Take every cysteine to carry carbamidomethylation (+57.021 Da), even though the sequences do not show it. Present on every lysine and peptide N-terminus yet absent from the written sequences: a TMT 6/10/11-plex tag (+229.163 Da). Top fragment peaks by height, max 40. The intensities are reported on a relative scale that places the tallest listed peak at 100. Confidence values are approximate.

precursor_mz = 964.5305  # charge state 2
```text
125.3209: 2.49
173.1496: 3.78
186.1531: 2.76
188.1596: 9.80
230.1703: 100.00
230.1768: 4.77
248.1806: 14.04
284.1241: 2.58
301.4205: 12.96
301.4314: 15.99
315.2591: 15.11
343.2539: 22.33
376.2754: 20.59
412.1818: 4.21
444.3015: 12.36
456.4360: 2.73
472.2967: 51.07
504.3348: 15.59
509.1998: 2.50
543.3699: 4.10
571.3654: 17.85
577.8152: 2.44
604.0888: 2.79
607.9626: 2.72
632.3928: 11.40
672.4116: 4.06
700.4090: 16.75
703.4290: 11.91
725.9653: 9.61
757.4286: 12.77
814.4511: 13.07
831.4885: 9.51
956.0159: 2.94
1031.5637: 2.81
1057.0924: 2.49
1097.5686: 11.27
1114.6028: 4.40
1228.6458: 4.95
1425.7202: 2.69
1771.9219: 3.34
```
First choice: LEVEGGPGEQAQQK (prob. 0.99)
Explained intensity: 79%
Bond coverage: 11 of 13
Measured neutral mass: 1927.046 Da
Assigned peaks: 230.1703: tag ion; 284.1241: int(PGE); 315.2591: a1; 343.2539: b1; 376.2754: y1; 412.1818: int(PGEQ); 444.3015: a2; 472.2967: b2; 504.3348: y2; 543.3699: a3; 571.3654: b3; 632.3928: y3; 672.4116: a4; 700.4090: b4; 703.4290: y4; 757.4286: b5; 814.4511: b6; 831.4885: y5; 956.0159: precursor-NH3^2+; 1097.5686: b9; 1114.6028: y8; 1228.6458: y10

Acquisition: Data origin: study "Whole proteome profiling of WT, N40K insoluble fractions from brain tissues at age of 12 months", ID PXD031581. Taxonomy: Mus musculus. Sample details: run type: fraction series; material: hippocampus; time: 12 months of age; extract: RIPA-insoluble fraction (8 M urea, 2% SDS); tmt mix: wild type and N40K transgenic; fraction: 30. The enzyme used for digestion was trypsin. Measured on Q Exactive HF (HCD).